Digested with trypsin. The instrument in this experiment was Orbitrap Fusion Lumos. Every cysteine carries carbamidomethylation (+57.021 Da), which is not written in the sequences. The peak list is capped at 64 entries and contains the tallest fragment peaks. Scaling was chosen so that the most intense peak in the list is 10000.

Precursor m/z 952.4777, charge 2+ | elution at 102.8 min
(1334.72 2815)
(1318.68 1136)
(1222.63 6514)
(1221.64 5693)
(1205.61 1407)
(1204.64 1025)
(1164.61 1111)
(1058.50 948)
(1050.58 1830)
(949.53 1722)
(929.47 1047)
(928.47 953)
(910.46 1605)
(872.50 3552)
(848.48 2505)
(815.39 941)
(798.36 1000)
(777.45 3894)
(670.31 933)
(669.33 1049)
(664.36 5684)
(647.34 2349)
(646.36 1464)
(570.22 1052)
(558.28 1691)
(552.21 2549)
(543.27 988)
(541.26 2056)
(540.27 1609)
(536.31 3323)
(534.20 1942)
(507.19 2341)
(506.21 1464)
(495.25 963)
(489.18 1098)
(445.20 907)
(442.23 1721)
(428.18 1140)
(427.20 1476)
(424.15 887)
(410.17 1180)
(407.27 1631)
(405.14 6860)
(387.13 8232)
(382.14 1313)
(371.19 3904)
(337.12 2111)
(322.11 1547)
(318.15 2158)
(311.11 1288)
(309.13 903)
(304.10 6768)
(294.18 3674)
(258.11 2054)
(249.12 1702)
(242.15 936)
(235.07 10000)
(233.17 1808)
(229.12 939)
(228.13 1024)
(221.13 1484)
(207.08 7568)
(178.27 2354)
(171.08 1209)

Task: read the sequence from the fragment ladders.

The precursor has m/z 952.4777 and charge 2+, which gives a neutral mass of 1902.941 Da.

The y ions, taken from the C-terminus, build up from water plus a proton (19.018):
y2 294.18: +275.16 = tentatively F + K, order unknown
y3 407.27: +113.09 = L/I
y4 536.31: +129.04 = E
y5 664.36: +128.05 = Q
y6 777.45: +113.09 = L/I
y7 848.48: +71.03 = A
y8 949.53: +101.05 = T
y9 1050.58: +101.05 = T
y10 1164.61: +114.03 = N
y11 1221.64: +57.03 = G
y12 1334.72: +113.08 = L/I
Beyond the last y ion, up to the whole peptide (MH+): 569.23 = residues left unassigned

Series: b; read from: N-terminus; start: a proton (1.007):
b2 235.07: +234.06 = tentatively M(+15.99) + S, order unknown
b3 322.11: +87.04 = S
b5 570.22: +248.11 = tentatively F + T, order unknown

From these steps alone: [234.06]S[248.11]LGNTTALQEL[275.16]. Each L may be isoleucine.

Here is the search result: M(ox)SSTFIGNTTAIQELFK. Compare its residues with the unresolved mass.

234.06: M(ox)S, 234.067 by calculation
248.11: TF, 248.116 by calculation
275.16: FK, 275.163 by calculation
Calculated mass 1902.940 Da; observed 1902.941 Da.

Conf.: 99%
Ions assigned: {"b2-CH4SO": 171.08, "a2": 207.08, "internal TF-CO": 221.13, "b2": 235.07, "internal IQ": 242.15, "internal TF": 249.12, "b3-CH4SO": 258.11, "y2": 294.18, "b3-H2O": 304.10, "b3": 322.11, "internal IQE": 371.19, "b4-H2O": 405.14, "y3": 407.27, "internal AIQE": 442.23, "y4": 536.31, "b5-H2O": 552.21, "b5": 570.22, "y5-H2O": 646.36, "y5-NH3": 647.34, "y5": 664.36, "y6": 777.45, "y7": 848.48, "y8": 949.53, "y9": 1050.58, "y10": 1164.61, "y11": 1221.64, "y12": 1334.72}